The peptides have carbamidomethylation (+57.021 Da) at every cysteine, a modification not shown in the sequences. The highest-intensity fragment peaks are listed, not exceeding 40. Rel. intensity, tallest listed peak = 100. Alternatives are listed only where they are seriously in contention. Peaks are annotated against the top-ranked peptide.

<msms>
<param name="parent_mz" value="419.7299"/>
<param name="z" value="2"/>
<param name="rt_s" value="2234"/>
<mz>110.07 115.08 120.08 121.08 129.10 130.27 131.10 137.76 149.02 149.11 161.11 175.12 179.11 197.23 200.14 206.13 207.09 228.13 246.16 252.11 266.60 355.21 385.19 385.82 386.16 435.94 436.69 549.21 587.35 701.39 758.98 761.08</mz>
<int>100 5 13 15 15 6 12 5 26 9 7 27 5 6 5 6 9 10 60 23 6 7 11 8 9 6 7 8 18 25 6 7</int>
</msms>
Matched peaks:
y1 +R: 175.12
y2 +A: 246.16
y5 +IID: 587.35
y6 +N: 701.39
b2 +HN: 252.11
internal NI-CO: 200.14
internal NI: 228.13
immonium H: 110.07
Proposed sequence: HNIIDAR - high
Formula: C35H59N13O11 | Matched intensity: 56% | Species: Physcomitrium patens | Precursor neutral mass: 837.445 Da | Order taken from the database: I3-D5

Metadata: The sample comes from Physcomitrium patens. Conditions of this sample: material: protonema; treatment: high light; time: 1 h; mixed genotypes: wild type background (plastid roGFP2 sensor line) and gr1 knockout. Digested with trypsin. Mass spectrometer: Q Exactive. Fragmentation method: HCD.